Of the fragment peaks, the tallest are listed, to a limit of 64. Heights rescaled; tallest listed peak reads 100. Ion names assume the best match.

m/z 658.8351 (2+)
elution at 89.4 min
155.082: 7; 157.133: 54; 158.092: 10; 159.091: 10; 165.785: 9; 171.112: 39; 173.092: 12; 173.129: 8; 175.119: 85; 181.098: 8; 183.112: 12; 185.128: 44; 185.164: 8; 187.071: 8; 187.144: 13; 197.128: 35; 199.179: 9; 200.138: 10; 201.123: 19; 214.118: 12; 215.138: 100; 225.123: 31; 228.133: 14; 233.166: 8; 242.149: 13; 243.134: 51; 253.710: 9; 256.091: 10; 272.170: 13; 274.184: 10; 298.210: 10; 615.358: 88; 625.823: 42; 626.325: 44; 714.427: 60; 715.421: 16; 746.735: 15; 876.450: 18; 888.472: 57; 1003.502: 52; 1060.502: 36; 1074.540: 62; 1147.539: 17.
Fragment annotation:
internal-LA-CO	157.133
y1-NH3	158.092
y1	175.119
internal-LA	185.128
internal-AD	187.071
internal-QV-CO	200.138
internal-VN	214.118
a2	215.138
b2-H2O	225.123
internal-QV	228.133
b2	243.134
y2	274.184
y5	615.358
y6	714.427
y7	888.472
y8	1003.502
y9	1074.540
Proposed peptide: ELADC[+71.0371]VNQVVR 90%
Intensity explained: 63% | Backbone bonds with an ion: 7 of 10 | Order not fixed by the main ion series: E1-L2, N7-V9

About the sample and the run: The peptides result from digestion with trypsin. Measured on Orbitrap Fusion.